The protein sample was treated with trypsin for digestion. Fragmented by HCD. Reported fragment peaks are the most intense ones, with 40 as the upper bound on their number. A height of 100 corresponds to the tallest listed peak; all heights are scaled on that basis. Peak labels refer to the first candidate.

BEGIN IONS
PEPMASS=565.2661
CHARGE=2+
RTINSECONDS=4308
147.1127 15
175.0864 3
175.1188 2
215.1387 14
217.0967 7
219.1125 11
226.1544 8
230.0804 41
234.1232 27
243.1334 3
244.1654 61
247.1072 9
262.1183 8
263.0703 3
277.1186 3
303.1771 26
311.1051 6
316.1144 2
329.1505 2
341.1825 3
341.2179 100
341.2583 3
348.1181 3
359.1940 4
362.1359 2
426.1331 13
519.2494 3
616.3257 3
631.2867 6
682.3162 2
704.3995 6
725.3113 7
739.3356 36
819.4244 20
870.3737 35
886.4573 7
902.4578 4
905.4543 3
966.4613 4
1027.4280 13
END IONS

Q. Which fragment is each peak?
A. 147.1127 = y1 +K; 244.1654 = y2 +P; 341.2179 = y3 +P; 704.3995 = y6 +YSL; 819.4244 = y7 +D; 966.4613 = y8 +M[Oxidation]; 311.1051 = b2 +YM[Oxidation]; 426.1331 = b3 +D; 226.1544 = y2-H2O; 902.4578 = y8-CH4SO; 247.1072 = b2-CH4SO; 362.1359 = b3-CH4SO; 725.3113 = b6-CH4SO; 263.0703 = internal M[Oxidation]D

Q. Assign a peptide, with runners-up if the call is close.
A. YM[Oxidation]DYSLPPK (0.99)

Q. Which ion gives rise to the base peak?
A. m/z 341.2179: y3, the last 3 residues (PPK), charge 1+.

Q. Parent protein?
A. Tail-specific protease (AZI86_17270, A0A150WEW0, Bdellovibrio bacteriovorus), residues 540 to 548; it is shared, with other genes numbering 3.

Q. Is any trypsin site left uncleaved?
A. None present.

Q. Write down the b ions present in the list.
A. b2 and b3.